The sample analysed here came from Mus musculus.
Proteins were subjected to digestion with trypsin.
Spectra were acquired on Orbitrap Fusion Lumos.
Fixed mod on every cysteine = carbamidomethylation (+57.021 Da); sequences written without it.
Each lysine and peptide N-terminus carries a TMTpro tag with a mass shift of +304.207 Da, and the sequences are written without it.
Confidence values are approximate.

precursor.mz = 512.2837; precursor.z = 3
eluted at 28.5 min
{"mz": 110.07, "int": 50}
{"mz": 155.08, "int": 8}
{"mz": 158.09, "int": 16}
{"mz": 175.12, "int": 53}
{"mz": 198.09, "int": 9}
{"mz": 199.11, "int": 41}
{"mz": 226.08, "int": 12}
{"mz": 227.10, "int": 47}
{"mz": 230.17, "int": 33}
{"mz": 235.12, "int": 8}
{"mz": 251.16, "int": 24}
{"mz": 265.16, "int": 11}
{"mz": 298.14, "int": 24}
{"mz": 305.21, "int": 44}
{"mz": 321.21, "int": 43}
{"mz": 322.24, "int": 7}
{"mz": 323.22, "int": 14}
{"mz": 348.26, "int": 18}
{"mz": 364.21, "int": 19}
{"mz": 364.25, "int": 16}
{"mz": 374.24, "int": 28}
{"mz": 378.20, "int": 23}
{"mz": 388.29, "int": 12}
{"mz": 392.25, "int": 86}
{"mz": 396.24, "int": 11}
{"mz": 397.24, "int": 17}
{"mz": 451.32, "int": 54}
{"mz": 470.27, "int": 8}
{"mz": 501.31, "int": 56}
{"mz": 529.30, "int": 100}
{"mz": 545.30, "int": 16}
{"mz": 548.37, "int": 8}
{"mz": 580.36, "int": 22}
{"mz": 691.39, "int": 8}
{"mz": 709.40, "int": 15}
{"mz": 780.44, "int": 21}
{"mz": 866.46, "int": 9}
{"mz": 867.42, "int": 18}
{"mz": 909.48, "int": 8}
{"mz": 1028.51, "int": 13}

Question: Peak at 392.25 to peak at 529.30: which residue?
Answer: That is a gap of 137.05, so it matches histidine (H) (residue mass 137.06).

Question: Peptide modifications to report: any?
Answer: Nope.

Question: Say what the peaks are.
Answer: y1 451.32 | y2 580.36 | y3 709.40 | y4 780.44 | y5 909.48 | b1 392.25 | b2 529.30 | b2^2 265.16 | b4^2 378.20 | y3-18 691.39 | a1 364.25 | a2 501.31 | internal PE-28 199.11 | internal PE 227.10 | internal HP 235.12 | internal PEA 298.14 | immonium H 110.07 | tag ion 305.21

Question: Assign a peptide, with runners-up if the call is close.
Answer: SHPEAEEK
P(correct): 0.99